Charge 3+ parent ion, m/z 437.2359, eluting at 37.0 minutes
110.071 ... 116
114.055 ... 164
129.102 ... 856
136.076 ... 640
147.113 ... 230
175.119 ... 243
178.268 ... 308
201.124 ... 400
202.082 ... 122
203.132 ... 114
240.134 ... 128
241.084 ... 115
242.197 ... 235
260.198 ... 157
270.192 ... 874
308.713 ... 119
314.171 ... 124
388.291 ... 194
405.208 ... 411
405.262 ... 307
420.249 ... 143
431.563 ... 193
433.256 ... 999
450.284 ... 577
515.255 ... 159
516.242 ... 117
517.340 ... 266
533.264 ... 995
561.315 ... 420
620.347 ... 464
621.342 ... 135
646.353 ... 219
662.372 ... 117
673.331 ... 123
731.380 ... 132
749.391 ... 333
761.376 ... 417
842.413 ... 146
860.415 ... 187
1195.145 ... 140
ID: RLYQECEKLK (prob. 0.99)
Molecular formula: C57H96N16O17S; Monoisotopic mass: 1308.6860 Da; Share of listed intensity explained: 54%; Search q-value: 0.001; Observed mass: 1308.686 Da; Order taken from the database: R1-L2
Fragment ions:
110.071 ... 116 = ?
114.055 ... 164 = ?
129.102 ... 856 = y1-H2O
136.076 ... 640 = imm. Y
147.113 ... 230 = y1
175.119 ... 243 = ?
178.268 ... 308 = ?
201.124 ... 400 = ?
202.082 ... 122 = ?
203.132 ... 114 = ?
240.134 ... 128 = ?
241.084 ... 115 = ?
242.197 ... 235 = a2
260.198 ... 157 = y2
270.192 ... 874 = b2
308.713 ... 119 = ?
314.171 ... 124 = ?
388.291 ... 194 = y3
405.208 ... 411 = ?
405.262 ... 307 = a3
420.249 ... 143 = ?
431.563 ... 193 = precursor-NH3+++
433.256 ... 999 = b3
450.284 ... 577 = ?
515.255 ... 159 = ?
516.242 ... 117 = ?
517.340 ... 266 = y4
533.264 ... 995 = ?
561.315 ... 420 = b4
620.347 ... 464 = y5
621.342 ... 135 = ?
646.353 ... 219 = ?
662.372 ... 117 = ?
673.331 ... 123 = b5-NH3
731.380 ... 132 = y6-H2O
749.391 ... 333 = y6
761.376 ... 417 = ?
842.413 ... 146 = ?
860.415 ... 187 = y7-NH3
1195.145 ... 140 = ?

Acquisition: The sample material stems from Homo sapiens. Experimental condition: clinical group: acute myeloid leukemia; extract: HLA-bound peptides (immunoprecipitation). The peptides were not produced by a protease digestion step. Ions fragmented via HCD.